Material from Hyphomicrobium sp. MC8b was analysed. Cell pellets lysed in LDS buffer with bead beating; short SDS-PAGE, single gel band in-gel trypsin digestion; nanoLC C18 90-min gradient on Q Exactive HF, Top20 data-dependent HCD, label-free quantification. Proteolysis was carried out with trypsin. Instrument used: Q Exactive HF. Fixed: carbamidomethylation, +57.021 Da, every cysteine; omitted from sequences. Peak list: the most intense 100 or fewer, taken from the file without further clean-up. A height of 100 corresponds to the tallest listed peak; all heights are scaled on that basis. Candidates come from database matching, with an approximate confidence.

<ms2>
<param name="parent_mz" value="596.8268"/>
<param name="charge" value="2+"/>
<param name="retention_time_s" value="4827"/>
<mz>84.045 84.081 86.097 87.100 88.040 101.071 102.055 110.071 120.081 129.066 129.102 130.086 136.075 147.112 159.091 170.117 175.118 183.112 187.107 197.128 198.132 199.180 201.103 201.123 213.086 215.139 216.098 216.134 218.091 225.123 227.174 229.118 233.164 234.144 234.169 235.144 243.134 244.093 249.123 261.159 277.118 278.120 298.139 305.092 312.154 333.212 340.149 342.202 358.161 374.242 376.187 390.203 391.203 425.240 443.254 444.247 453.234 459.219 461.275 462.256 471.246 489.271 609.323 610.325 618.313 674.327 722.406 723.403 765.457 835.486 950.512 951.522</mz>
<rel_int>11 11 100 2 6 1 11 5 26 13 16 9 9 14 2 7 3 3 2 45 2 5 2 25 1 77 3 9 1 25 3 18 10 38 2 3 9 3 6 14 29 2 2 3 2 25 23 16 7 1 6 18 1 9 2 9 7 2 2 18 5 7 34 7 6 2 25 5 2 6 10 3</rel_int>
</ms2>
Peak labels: 147.112 (y1), 462.256 (y4), 609.323 (y5), 722.406 (y6), 835.486 (y7), 950.512 (y8), 243.134 (b2), 358.161 (b3), 471.246 (b4), 129.102 (y1-H2O), 130.086 (y1-NH3), 444.247 (y4-H2O), 225.123 (b2-H2O), 340.149 (b3-H2O), 453.234 (b4-H2O), 102.055 (a1), 215.139 (a2), 183.112 (int(VT-H2O)), 199.180 (int(LL-CO)), 201.123 (int(VT)), 227.174 (int(LL)), 229.118 (int(ID)), 233.164 (int(LF-CO)), 261.159 (int(LF)), 342.202 (int(IDL)), 374.242 (int(LLF)), 376.187 (int(LFD)), 489.271 (int(DLLF)), 84.045 (immonium E-H2O), 84.081 (immonium K-NH3), 86.097 (immonium L/I), 88.040 (immonium D), 120.081 (immonium F), 87.100 (immonium L/I 13C), 234.169 (int(LF-CO) 13C), 610.325 (y5 13C), 951.522 (y8 13C)
Candidate sequences: {"EIDLLFDVTK": "99%"}
PTMs: none; Matched intensity: 68%; Observed mass: 1191.639 Da; Order not fixed by the main ion series: E1-I2, D7-T9